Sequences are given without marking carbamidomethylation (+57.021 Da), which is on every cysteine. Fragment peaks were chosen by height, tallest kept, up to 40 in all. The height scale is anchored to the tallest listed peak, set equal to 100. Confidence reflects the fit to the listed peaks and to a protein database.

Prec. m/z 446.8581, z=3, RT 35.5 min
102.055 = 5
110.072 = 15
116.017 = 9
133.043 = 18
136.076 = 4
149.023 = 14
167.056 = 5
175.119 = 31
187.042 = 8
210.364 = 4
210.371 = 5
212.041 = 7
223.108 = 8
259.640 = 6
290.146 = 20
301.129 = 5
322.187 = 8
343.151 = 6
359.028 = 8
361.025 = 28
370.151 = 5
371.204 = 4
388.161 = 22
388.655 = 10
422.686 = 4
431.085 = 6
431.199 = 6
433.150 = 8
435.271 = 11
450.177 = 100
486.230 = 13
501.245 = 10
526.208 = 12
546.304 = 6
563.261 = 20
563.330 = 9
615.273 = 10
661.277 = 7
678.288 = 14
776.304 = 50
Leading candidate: SYHLCDLCDR
ID confidence: 0.99
Alternatives: n/a
Modifications: only the fixed ones | Monoisotopic mass: 1337.5493 Da | Precursor error: +2.4 ppm | Explained intensity: 66% | Bonds covered: 7 of 9 | Protein match: tRNA dimethylallyltransferase (TRIT1, Q9H3H1) | Residues: 393-402 | Precursor neutral mass: 1337.552 Da | Order taken from the database: S1-H3
Fragment annotation: 450.18 (y3), 776.30 (b6), 175.12 (y1), 388.16 (b3), 563.26 (y4), 290.15 (y2), 133.04 (C(cam) immonium), 110.07 (H immonium), 678.29 (y5), 526.21 (HLCD internal), 501.25 (b4), 388.66 (b6 2+), 223.11 (a2), 433.15 (y3-NH3), 661.28 (b5), 370.15 (b3-H2O), 301.13 (YH internal), 136.08 (Y immonium)

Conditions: The sample is from Homo sapiens. The sample: strain: U2OS; material: cells; method: Q Exactive HF; fraction: F1. Enzyme used for proteolysis: trypsin. Fragmentation technique: HCD.